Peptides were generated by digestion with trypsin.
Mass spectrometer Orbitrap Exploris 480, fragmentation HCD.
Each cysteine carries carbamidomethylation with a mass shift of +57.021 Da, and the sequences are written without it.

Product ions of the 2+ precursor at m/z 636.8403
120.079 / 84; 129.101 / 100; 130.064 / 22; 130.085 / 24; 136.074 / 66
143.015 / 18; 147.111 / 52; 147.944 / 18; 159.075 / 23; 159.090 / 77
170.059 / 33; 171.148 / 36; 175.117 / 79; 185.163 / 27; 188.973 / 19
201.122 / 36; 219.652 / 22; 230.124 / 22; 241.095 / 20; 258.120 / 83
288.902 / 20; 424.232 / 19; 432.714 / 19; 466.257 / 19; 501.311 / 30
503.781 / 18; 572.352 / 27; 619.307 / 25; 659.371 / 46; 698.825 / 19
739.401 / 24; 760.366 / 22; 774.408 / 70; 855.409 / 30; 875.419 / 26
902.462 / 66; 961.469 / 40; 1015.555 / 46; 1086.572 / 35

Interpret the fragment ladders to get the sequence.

Taking the precursor at m/z 636.8403 with its charge of 2+, we get a neutral mass of 1271.666 Da.

y series, read from the C-terminus, beginning at water plus a proton (19.018):
y1 175.117: +156.099 = R
y 501.311: +326.194 = an unread stretch
y 572.352: +71.041 = A
y 659.371: +87.019 = S
y 774.408: +115.037 = D
y 902.462: +128.054 = Q
y 1015.555: +113.093 = L/I
y 1086.572: +71.017 = A
From the final y ion to the whole peptide (MH+): 186.10 = W

Combined: WALQDSA{326.194}R. These steps give only the mass of each gap. Any L could be I.

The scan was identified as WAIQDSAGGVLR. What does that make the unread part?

326.194 = GGVL (calculated 326.195)
Peptide mass: 1271.662 Da (calculated).

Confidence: 99%
Assignments:
* 159.090 = W immonium
* 175.117 = y1
* 230.124 = a2
* 258.120 = b2
* 501.311 = y5
* 572.352 = y6
* 659.371 = y7
* 774.408 = y8
* 902.462 = y9
* 1015.555 = y10
* 1086.572 = y11